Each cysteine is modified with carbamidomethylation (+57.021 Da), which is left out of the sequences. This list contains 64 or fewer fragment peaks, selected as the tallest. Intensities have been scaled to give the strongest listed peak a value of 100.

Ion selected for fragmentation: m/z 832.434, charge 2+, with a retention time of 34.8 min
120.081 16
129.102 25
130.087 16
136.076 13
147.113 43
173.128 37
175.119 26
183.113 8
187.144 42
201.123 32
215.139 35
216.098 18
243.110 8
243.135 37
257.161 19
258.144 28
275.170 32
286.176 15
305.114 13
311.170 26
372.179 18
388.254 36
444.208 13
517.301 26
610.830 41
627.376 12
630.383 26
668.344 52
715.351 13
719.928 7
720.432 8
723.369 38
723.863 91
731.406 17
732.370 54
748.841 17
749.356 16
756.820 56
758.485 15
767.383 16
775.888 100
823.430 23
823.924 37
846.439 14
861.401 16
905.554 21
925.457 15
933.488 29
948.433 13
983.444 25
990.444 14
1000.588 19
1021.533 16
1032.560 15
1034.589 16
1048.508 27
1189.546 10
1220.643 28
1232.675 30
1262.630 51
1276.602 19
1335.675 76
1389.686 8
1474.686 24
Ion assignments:
| m/z | ion |
|---|---|
| 147.113 | y1 |
| 275.170 | y2 |
| 388.254 | y3 |
| 517.301 | y4 |
| 630.383 | y5 |
| 758.485 | y6 |
| 905.554 | y7 |
| 1034.589 | y8 |
| 1220.643 | y10 |
| 610.830 | y10^2 |
| 1335.675 | y11 |
| 668.344 | y11^2 |
| 732.370 | y12^2 |
| 775.888 | y13^2 |
| 201.123 | b2 |
| 444.208 | b4 |
| 1276.602 | b11 |
| 1389.686 | b12 |
| 129.102 | y1-18 |
| 130.087 | y1-17 |
| 257.161 | y2-18 |
| 258.144 | y2-17 |
| 723.369 | y12-18^2 |
| 723.863 | y12-17^2 |
| 767.383 | y13-17^2 |
| 183.113 | b2-18 |
| 311.170 | b3-18 |
| 173.128 | a2 |
| 823.430 | precursor-18^2 |
| 823.924 | precursor-17^2 |
| 215.139 | int LE-28 |
| 216.098 | int SQ |
| 243.135 | int LE |
| 120.081 | imm F |
Sequences that fit:
1. ISQN(deam)GEEFKLEIQK 99%
Mods: deamidation on N4
Formula: C73H118N18O26
Theoretical neutral mass: 1662.8465 Da
Explained intensity: 65%
Bond coverage: 12 of 13
Measured neutral mass: 1662.853 Da

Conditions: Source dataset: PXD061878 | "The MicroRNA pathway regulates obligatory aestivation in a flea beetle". The material is from Psylliodes chrysocephalus. The sample: material: whole body, adult females (pool of 4). For digestion, trypsin was used. Spectra were acquired by HCD fragmentation; the instrument was Q Exactive.